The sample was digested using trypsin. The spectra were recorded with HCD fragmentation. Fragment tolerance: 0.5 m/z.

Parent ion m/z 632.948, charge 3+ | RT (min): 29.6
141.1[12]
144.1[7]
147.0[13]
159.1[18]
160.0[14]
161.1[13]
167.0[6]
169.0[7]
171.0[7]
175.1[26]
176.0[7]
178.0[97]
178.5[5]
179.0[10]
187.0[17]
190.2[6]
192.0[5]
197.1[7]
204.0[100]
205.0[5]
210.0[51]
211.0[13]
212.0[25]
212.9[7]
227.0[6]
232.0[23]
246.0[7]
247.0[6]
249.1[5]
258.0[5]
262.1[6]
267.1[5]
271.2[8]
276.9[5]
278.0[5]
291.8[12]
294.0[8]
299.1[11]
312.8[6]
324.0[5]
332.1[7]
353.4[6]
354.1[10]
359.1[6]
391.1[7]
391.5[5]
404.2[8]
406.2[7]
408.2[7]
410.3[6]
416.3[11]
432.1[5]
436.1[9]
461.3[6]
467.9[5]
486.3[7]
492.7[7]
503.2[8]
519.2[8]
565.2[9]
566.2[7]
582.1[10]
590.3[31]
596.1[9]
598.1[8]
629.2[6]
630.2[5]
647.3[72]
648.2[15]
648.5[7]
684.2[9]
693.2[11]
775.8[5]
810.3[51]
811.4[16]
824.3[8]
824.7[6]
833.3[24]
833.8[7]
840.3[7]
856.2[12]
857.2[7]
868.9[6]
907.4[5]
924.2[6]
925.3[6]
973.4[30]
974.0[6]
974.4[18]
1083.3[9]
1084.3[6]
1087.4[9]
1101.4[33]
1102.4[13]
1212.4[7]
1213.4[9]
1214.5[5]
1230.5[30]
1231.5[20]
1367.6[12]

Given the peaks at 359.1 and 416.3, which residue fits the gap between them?
Here the gap is 57.2, a match for glycine (G) with its residue mass of 57.0.

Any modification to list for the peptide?
Yes, it carries carbamidomethylation on C1.

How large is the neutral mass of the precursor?
Computed: 1895.822 Da. Method: (m/z − 1.00728) × 3.

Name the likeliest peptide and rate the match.
C(cam)APNSHEQYYGSSGALR - secure

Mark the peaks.
y1 at 175.1 | a2 at 204.0 | b2 at 232.0 | y2-NH3 at 271.2 | y3 at 359.1 | y4 at 416.3 | y5 at 503.2 | y6 at 590.3 | y7 at 647.3 | y7 iso1 at 648.2 | y12++ at 684.2 | y8 at 810.3 | y8 iso1 at 811.4 | y15++ at 833.3 | y16++ at 868.9 | y9 at 973.4 | b9 at 1087.4 | y10 at 1101.4 | y10 iso1 at 1102.4 | y11 at 1230.5 | y11 iso1 at 1231.5 | y12 at 1367.6

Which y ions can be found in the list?
y1, y3, y4, y5, y6, y7, y8, y9, y10, y11, y12, y15 and y16.